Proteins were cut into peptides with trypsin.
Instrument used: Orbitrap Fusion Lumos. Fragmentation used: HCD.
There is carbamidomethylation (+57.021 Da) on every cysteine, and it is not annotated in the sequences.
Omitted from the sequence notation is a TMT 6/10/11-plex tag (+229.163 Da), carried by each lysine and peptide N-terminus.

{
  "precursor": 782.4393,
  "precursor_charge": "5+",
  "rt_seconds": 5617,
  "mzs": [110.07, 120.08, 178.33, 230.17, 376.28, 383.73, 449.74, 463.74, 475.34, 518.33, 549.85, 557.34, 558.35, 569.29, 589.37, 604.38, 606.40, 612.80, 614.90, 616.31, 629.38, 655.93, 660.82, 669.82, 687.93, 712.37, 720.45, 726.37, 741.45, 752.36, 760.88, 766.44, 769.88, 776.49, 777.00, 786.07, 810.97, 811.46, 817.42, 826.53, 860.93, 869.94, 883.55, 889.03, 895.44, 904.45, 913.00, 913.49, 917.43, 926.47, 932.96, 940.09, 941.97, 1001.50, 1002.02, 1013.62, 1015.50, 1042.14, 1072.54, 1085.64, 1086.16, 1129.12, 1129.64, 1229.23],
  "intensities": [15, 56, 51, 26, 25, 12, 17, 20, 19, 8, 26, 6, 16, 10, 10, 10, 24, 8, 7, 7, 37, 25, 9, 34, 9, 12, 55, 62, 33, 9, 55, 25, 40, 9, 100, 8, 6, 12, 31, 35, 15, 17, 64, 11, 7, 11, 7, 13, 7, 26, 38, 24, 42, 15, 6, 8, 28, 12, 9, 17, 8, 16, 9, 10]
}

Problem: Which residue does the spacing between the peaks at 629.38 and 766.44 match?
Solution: Gap 137.06: histidine (H), residue mass 137.06.

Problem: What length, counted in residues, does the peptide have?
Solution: 30 amino acid residues.

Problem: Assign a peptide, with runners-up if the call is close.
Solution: GASIAHCPNSNLSLSSGFLNVLEVLKHEVK
Probability correct: 99%

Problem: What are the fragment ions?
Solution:
imm H: 110.07
imm F: 120.08
whole tag: 230.17
y1: 376.28
b6^2+: 383.73
b7^2+: 463.74
y2: 475.34
y9^3+: 518.33
y5^2+: 549.85
b4: 558.35
b9^2+: 569.29
y11^3+: 589.37
y3: 604.38
y6^2+: 606.40
b10^2+: 612.80
b5: 629.38
y7^2+: 655.93
b11-18^2+: 660.82
b11^2+: 669.82
y8^2+: 720.45
b12^2+: 726.37
y4: 741.45
b13-18^2+: 760.88
b6: 766.44
b13^2+: 769.88
y9^2+: 777.00
b14-18^2+: 817.42
y10^2+: 826.53
b15-18^2+: 860.93
b15^2+: 869.94
y11^2+: 883.55
b16-18^2+: 904.45
b7: 926.47
b17-18^2+: 932.96
y12^2+: 940.09
b17^2+: 941.97
y13^2+: 1013.62
b18^2+: 1015.50
y14^2+: 1042.14
y18^2+: 1229.23